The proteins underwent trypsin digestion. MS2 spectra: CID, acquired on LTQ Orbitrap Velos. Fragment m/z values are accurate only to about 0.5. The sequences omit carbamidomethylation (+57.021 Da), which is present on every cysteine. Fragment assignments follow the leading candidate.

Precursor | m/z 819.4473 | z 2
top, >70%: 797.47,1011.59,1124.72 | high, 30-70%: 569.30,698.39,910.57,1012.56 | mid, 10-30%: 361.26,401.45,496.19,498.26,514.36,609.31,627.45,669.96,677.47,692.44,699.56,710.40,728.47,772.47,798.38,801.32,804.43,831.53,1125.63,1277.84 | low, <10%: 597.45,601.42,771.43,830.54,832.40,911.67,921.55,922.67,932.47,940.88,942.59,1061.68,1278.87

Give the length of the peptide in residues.
15 residues long.

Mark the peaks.
361.26 y3, 498.26 y4, 514.36 b5, 569.30 y5, 627.45 b6, 669.96 y12^2, 698.39 y6, 699.56 y6 13C, 710.40 b7-H2O, 728.47 b7, 797.47 y7, 798.38 y7 13C, 910.57 y8, 911.67 y8 13C, 922.67 b9-H2O, 1011.59 y9, 1012.56 y9 13C, 1124.72 y10, 1125.63 y10 13C, 1277.84 b12, 1278.87 b12 13C

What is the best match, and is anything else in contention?
LADTLLTLVEAHGER (confidence 0.99)

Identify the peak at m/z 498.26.
Assignment for m/z 498.26: y4, i.e. the last 4 residues (HGER), charge 1+.

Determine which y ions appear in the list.
y3, y4, y5, y6, y7, y8, y9, y10 and y12.

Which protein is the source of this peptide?
Transcriptional regulator MrpC (mrpC, Q1D244), residues 170 to 184.